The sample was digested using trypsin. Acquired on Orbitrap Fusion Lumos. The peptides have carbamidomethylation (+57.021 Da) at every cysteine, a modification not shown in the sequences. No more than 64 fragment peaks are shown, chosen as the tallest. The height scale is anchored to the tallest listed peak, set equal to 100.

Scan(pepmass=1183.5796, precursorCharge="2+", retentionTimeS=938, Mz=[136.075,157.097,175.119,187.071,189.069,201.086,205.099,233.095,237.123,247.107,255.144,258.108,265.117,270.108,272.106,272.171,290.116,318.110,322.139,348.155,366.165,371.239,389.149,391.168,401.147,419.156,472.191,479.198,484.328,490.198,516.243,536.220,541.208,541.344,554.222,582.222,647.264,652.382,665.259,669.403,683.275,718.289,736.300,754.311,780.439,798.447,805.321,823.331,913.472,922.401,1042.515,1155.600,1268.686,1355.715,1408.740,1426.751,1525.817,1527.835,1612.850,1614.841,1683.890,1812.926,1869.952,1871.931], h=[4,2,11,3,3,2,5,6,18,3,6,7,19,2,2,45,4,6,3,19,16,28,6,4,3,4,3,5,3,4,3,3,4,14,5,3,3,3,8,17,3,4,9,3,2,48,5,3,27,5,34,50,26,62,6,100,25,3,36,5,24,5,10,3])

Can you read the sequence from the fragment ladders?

Converting the precursor at m/z 1183.5796 (2+) to neutral mass gives 2365.145 Da.

y-ion series, C-terminus onward, starting at 19.018 (water plus a proton):
y1 175.119: +156.101 = R
y2 272.171: +97.052 = P
y3 371.239: +99.068 = V
y4 484.328: +113.089 = L/I
y5 541.344: +57.016 = G
y6 669.403: +128.059 = Q
y7 798.447: +129.044 = E
y8 913.472: +115.025 = D
y9 1042.515: +129.043 = E
y10 1155.600: +113.085 = L/I
y11 1268.686: +113.086 = L/I
y12 1355.715: +87.029 = S
y13 1426.751: +71.036 = A
y14 1525.817: +99.066 = V
y15 1612.850: +87.033 = S
y16 1683.890: +71.040 = A
y17 1812.926: +129.036 = E
y18 1869.952: +57.026 = G
Subtract the last y ion from the whole peptide (MH+): 496.20 = an open gap

The b ions, taken from the N-terminus, build up from a proton (1.007):
b2 265.117: +264.110 = possibly T + Y (order not shown)
b3 366.165: +101.048 = T
b5 554.222: +188.057 = possibly G + M (order not shown)
b6 683.275: +129.053 = E
b7 754.311: +71.036 = A

Across the two ladders, b 366.165 to the complement of y 1869.952: 131.04 = M

Reading, N- to C-terminus: <gap 264.110>TMGEASVASLLEDEQGLVPR (unresolved stretches are given as masses). L is written for L/I.

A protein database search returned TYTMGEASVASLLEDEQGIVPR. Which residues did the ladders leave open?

264.110 = TY (calculated 264.111)
The peptide's calculated mass is 2365.147 Da.

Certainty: very strong, 99%
Peaks accounted for: 175.119 [y1]; 272.171 [y2]; 371.239 [y3]; 484.328 [y4]; 541.344 [y5]; 669.403 [y6]; 798.447 [y7]; 913.472 [y8]; 1042.515 [y9]; 1155.600 [y10]; 1268.686 [y11]; 1355.715 [y12]; 1426.751 [y13]; 1525.817 [y14]; 1612.850 [y15]; 1683.890 [y16]; 1812.926 [y17]; 1869.952 [y18]; 265.117 [b2]; 366.165 [b3]; 554.222 [b5]; 683.275 [b6]; 754.311 [b7]; 255.144 [y2-NH3]; 652.382 [y6-NH3]; 780.439 [y7-H2O]; 1408.740 [y13-H2O]; 247.107 [b2-H2O]; 348.155 [b3-H2O]; 479.198 [b4-H2O]; 536.220 [b5-H2O]; 665.259 [b6-H2O]; 736.300 [b7-H2O]; 823.331 [b8-H2O]; 922.401 [b9-H2O]; 237.123 [a2]; 187.071 [GE internal]; 189.069 [MG internal]; 201.086 [EA internal]; 205.099 [TM-CO internal]; 233.095 [TM internal]; 258.108 [EQ internal]; 272.106 [TMG-H2O internal]; 290.116 [TMG internal]; 318.110 [MGE internal]; 389.149 [MGEA internal]; 419.156 [TMGE internal]; 136.075 [imm(Y)]